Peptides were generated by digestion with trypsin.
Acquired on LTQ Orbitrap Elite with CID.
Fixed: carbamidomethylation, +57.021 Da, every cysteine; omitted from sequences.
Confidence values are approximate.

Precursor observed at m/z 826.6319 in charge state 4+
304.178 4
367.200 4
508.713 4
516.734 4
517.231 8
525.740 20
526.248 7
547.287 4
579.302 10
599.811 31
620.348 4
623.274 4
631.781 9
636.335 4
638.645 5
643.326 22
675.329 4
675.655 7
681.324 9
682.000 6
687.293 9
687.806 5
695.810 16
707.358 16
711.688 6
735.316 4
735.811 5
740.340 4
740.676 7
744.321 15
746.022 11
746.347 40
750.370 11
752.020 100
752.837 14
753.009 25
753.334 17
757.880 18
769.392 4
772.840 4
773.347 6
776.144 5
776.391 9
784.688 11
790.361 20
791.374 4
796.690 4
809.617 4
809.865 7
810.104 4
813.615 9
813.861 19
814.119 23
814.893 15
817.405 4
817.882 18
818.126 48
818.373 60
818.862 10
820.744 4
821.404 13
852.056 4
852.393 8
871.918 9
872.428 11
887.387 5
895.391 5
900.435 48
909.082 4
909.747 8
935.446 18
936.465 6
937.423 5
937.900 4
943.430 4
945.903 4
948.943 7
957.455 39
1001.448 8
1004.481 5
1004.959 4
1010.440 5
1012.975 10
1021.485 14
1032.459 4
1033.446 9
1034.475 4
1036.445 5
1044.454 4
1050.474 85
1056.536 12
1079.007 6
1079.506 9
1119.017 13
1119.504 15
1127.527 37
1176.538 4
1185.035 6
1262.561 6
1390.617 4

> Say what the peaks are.
547.287 = y5 | 599.811 = y11^2 | 643.326 = y12^2 +S | 707.358 = y13^2 +Q | 757.880 = y14^2 +T | 814.893 = y15^2 +N | 871.918 = y16^2 +N | 900.435 = y17^2 +G | 957.455 = y18^2 +N | 638.645 = y18^3 | 1021.485 = y19^2 +Q | 681.324 = y19^3 | 1079.007 = y20^2 +D | 1127.527 = y21^2 +P | 752.020 = y21^3 | 1185.035 = y22^2 +D | 790.361 = y22^3 | 852.056 = y24^3 +AN | 909.082 = y26^3 +GN | 304.178 = b2 +FR | 579.302 = b4 +FQ | 636.335 = b5 +G | 750.370 = b6 +N | 821.404 = b7 +A | 935.446 = b8 +N | 1050.474 = b9 +D | 525.740 = b9^2 | 1262.561 = b11 +PD | 631.781 = b11^2 | 1390.617 = b12 +Q | 695.810 = b12^2 | 752.837 = b13^2 +N | 895.391 = b16^2 +GNN | 945.903 = b17^2 +T | 948.943 = y18-NH3^2 | 1012.975 = y19-NH3^2 | 1119.017 = y21-NH3^2 | 1176.538 = y22-NH3^2 | 1032.459 = b9-H2O | 1033.446 = b9-NH3 | 516.734 = b9-H2O^2 | 517.231 = b9-NH3^2 | 623.274 = b11-NH3^2 | 687.293 = b12-NH3^2 | 744.321 = b13-NH3^2 | 772.840 = b14-NH3^2 | 1044.454 = b19-H2O^2 | 753.334 = b13^2 M+1 | 773.347 = b14-NH3^2 M+1 | 852.393 = y24^3 M+1 | 1079.506 = y20^2 M+1

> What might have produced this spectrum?
FRFQGNANDPDQNGNNTQSPPSRDVSPTSR (confidence 0.99)

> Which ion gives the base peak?
The peak at m/z 752.020 is y21^3: the last 21 residues (PDQNGNNTQSPPSRDVSPTSR), charge 3+.